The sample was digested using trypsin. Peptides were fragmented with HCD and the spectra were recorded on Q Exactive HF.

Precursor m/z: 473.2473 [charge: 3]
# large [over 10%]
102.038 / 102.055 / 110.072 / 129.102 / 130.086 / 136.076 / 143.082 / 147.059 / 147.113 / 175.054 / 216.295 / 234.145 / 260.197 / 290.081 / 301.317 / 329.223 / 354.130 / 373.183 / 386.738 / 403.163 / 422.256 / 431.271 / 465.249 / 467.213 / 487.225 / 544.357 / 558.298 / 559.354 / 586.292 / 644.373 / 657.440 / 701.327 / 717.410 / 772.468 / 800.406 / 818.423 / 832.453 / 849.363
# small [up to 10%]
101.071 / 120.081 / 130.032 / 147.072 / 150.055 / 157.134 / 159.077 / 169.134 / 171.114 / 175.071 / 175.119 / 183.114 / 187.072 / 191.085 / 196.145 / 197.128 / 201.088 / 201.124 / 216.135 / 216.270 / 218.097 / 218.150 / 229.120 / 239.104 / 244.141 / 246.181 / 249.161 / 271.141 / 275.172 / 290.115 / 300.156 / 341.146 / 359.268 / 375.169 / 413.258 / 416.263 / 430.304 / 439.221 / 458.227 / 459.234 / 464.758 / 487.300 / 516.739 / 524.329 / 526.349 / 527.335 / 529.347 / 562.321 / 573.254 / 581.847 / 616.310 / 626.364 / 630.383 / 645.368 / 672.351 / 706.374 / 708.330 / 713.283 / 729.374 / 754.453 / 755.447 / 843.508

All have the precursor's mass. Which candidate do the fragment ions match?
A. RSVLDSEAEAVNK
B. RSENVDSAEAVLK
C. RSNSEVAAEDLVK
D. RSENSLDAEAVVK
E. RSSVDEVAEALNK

B
Matching b and y ions: 3 for A, 13 for B, 4 for C, 5 for D and 4 for E.

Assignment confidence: 0.99
Fragment annotation: 102.055: immonium E, 129.102: y1-H2O, 130.086: y1-NH3, 147.113: y1, 244.141: b2, 260.197: y2, 300.156: internal EAV, 359.268: y3, 373.183: b3, 430.304: y4, 459.234: a4, 487.225: b4, 558.298: a5, 559.354: y5, 586.292: b5, 630.383: y6, 701.327: b6, 717.410: y7, 832.453: y8